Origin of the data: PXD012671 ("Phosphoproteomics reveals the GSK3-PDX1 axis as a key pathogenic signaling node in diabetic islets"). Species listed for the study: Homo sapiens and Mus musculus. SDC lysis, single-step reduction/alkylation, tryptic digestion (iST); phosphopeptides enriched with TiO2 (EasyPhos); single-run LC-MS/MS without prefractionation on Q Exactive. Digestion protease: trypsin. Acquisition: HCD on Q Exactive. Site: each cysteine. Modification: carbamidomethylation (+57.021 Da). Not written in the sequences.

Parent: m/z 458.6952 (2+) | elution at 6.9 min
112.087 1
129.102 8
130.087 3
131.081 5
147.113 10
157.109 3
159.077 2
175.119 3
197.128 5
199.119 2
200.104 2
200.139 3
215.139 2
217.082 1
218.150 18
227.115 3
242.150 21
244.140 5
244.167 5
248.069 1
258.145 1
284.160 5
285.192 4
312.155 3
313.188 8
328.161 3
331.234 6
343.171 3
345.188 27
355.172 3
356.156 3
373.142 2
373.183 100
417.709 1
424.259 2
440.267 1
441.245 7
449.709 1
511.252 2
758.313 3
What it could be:
1) SASCYNSK (90%)
Monoisotopic mass: 915.3756 Da; Precursor mass error: +0.2 ppm; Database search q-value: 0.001; Order not shown by the fragments: S1-A2, S3-C4, Y5-S7
Annotated peaks:
147.11 → y1
511.25 → y4
758.31 → y6
159.08 → b2
129.10 → y1-H2O
130.09 → y1-NH3
131.08 → a2